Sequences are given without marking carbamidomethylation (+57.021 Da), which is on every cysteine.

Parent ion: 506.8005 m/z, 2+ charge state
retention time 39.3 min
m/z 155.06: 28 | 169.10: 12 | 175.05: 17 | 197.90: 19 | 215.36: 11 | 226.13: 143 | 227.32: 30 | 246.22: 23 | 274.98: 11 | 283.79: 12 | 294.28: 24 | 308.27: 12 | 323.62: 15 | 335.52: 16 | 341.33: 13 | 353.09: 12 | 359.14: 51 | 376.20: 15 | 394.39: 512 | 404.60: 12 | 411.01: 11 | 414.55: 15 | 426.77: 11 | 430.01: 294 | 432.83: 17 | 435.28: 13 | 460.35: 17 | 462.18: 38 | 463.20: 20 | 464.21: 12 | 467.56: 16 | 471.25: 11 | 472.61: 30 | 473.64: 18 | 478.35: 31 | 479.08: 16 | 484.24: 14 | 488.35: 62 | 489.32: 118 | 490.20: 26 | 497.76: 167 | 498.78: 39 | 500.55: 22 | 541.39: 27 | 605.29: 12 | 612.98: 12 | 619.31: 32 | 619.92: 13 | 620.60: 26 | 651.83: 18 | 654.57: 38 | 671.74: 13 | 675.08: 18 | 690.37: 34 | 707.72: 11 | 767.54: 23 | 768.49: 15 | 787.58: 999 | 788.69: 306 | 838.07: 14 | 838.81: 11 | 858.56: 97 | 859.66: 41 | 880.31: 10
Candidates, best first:
1. GPAPAFLIAR: 99%
Modified residues: none | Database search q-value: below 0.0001 | Neutral mass: 1011.586 Da | Residues the ladder does not order: A9-R10
Peak labels: y2 (246.22); y3 (359.14); y4 (472.61); y5 (619.31); y6 (690.37); y7 (787.58); y8 (858.56); y8(2+) (430.01); y9(2+) (478.35); b2 (155.06); b3 (226.13); b6 (541.39); b7 (654.57); b8 (767.54); b5 or y7(2+) (394.39); precursor-H2O(2+) (497.76); y7+i (788.69); y8+i (859.66)

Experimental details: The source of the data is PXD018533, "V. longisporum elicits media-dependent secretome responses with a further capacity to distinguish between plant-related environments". Species: Verticillium longisporum. The sample: strain: Vl43; material: culture supernatant (exoproteome); medium: simulated xylem medium; time: 4 days in test medium after 4 days pre-culture. Proteolysis was carried out with trypsin. Note that the data were acquired on LTQ Orbitrap Velos with CID fragmentation. Fragments were measured at unit resolution, so match them within 0.5 m/z.